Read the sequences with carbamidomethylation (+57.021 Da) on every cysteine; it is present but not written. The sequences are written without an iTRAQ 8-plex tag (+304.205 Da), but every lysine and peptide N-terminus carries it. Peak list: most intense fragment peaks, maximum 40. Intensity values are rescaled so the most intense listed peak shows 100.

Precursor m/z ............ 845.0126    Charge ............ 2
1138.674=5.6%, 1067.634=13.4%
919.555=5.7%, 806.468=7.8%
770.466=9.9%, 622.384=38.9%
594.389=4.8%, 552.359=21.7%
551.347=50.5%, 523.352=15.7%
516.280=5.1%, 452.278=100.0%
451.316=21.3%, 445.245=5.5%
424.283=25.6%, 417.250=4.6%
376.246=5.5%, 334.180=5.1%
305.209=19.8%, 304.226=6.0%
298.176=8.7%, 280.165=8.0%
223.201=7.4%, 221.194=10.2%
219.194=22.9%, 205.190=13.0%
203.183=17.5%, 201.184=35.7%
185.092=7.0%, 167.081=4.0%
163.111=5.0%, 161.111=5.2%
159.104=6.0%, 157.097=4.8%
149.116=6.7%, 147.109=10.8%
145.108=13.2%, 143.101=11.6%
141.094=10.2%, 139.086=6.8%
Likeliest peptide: FVAPSLFATK
Confidence: confident
Formula: C67[13C]14H129N17[15N]2O19
Precursor error: -0.9 ppm
Intensity explained: 65%
Cleavages seen: 7 of 9
Protein match: Small ribosomal subunit protein eS1 (PHATRDRAFT_17545, B7FPM3)
Protein positions: 32-41
Taxon: Phaeodactylum tricornutum
Assignments:
internal PS-CO	157.097
internal PS-H2O	167.081
internal PS	185.092
internal PSL-H2O	280.165
internal PSL	298.176
cleaved tag	305.209
a1	424.283
internal PSLF	445.245
y1	451.316
b1	452.278
internal PSLFA	516.280
a2	523.352
b2	551.347
y2	552.359
a3	594.389
b3	622.384
y4	770.466
b5	806.468
b6	919.555
y7	1067.634
y8	1138.674

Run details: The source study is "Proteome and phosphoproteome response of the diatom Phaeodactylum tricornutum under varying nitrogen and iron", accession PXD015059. The sample material stems from Phaeodactylum tricornutum. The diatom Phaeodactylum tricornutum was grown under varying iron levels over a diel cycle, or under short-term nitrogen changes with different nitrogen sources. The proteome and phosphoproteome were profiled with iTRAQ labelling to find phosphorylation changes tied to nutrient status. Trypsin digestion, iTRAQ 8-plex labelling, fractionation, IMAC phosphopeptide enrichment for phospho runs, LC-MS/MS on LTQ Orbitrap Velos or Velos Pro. Experimental condition: material: cells. For digestion, trypsin was used. The experiment used LTQ Orbitrap Velos as its mass spectrometer.